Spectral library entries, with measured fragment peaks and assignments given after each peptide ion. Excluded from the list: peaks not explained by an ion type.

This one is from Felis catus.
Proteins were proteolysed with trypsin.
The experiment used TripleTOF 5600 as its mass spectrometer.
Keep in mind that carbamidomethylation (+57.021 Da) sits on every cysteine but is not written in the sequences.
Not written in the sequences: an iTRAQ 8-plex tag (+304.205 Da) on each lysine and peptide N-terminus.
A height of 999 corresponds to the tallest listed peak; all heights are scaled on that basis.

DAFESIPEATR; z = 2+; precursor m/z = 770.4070
1120.557: 608 = y10
1049.515: 287 = y9
967.509: 272 = b6
902.464: 306 = y8
854.413: 272 = b5
773.423: 307 = y7
767.382: 374 = b4
573.290: 353 = y5
491.267: 242 = b2
420.236: 999 = b1
175.116: 364 = y1
Chance of being right: 0.99